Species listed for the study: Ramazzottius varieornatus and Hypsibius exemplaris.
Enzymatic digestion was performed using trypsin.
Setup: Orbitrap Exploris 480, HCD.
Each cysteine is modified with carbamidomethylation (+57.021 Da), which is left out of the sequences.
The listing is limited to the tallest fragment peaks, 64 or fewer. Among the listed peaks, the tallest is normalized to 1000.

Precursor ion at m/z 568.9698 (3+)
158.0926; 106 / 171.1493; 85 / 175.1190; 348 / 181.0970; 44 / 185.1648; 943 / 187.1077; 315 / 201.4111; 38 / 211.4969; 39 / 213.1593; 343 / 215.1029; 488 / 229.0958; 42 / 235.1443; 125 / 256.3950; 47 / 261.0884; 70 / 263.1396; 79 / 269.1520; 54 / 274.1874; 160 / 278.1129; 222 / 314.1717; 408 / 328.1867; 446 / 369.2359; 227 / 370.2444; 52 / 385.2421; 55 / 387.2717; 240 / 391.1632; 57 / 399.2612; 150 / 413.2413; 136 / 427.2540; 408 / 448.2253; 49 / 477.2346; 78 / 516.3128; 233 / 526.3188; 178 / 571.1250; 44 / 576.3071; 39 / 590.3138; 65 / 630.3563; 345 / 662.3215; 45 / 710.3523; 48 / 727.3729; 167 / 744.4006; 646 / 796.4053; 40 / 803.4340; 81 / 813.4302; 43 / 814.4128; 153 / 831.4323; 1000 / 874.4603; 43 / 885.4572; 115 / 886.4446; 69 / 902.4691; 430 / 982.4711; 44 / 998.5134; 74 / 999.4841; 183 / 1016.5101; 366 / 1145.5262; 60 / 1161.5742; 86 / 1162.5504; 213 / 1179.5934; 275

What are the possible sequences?
IVDVVYNASNNELVR - 99%

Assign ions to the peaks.
y1-NH3 158.0926, y1 175.1190, a2 185.1648, internal-VD-CO 187.1077, b2 213.1593, internal-VD 215.1029, internal-VY-CO 235.1443, internal-VY 263.1396, y2 274.1874, internal-YN 278.1129, internal-VDV 314.1717, b3 328.1867, y3-NH3 370.2444, y3 387.2717, a4 399.2612, internal-VDVV 413.2413, b4 427.2540, internal-DVVY 477.2346, y4 516.3128, b5 526.3188, y5 630.3563, y6-NH3 727.3729, y6 744.4006, y14²⁺ 796.4053, b7 803.4340, y7-H2O 813.4302, y7-NH3 814.4128, y7 831.4323, b8 874.4603, y8 902.4691, y9-H2O 998.5134, y9-NH3 999.4841, y9 1016.5101, y10-H2O 1161.5742, y10-NH3 1162.5504

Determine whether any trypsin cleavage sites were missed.
There are none.